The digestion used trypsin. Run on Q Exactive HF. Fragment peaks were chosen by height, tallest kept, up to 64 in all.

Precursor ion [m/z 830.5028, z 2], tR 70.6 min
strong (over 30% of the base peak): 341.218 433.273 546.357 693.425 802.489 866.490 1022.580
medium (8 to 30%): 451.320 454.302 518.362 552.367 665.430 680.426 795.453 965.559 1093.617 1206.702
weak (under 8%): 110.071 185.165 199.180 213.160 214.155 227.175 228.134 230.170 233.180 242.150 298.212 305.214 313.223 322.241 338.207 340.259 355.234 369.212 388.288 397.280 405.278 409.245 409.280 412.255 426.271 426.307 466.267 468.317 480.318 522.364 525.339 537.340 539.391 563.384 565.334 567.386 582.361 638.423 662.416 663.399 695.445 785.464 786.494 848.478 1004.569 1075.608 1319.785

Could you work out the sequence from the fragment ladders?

Precursor (2+) at m/z 830.5028: neutral mass 1658.991 Da.

y series, reading in from the C-terminus, initial value water plus a proton (19.018):
y1 451.320: +432.302 = K(+304.21)
y2 552.367: +101.047 = T
y3 680.426: +128.059 = Q
y4 795.453: +115.027 = D
y5 866.490: +71.037 = A
y6 965.559: +99.069 = V
y7 1022.580: +57.021 = G
y8 1093.617: +71.037 = A
y9 1206.702: +113.085 = L/I
y10 1319.785: +113.083 = L/I
From the last y ion to the intact peptide (MH+): 340.21 = a gap (residues unknown)

b-ion ladder, read starting at the N-terminus, from a single proton (1.007):
b2 213.160: +212.153 = a gap (could be L/I + V, in either order)
b3 341.218: +128.058 = Q
b4 454.302: +113.084 = L/I
b5 567.386: +113.084 = L/I
b6 638.423: +71.037 = A
b7 695.445: +57.022 = G

Reading, N- to C-terminus: [212.153]QLLAGVADQTK[+304.2071] (unresolved stretches are given as masses). Read L as L or I.

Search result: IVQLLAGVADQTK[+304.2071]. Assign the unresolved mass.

Gap 212.153 -> IV (212.152)
Whole peptide: calculated 1658.989 Da, measured 1658.991.

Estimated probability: 99%
Fragment matches: 185.165 (a2); 199.180 (internal-LL-CO); 213.160 (b2); 214.155 (internal-QL-CO); 227.175 (internal-LL); 228.134 (internal-VQ); 242.150 (internal-QL); 298.212 (internal-LLA); 305.214 (cleaved tag); 313.223 (a3); 341.218 (b3); 355.234 (internal-QLL); 426.271 (internal-QLLA); 426.307 (a4); 451.320 (y1); 454.302 (b4); 539.391 (a5); 552.367 (y2); 567.386 (b5); 638.423 (b6); 662.416 (y3-H2O); 663.399 (y3-NH3); 680.426 (y3); 695.445 (b7); 795.453 (y4); 848.478 (y5-H2O); 866.490 (y5); 965.559 (y6); 1004.569 (y7-H2O); 1022.580 (y7); 1075.608 (y8-H2O); 1093.617 (y8); 1206.702 (y9); 1319.785 (y10)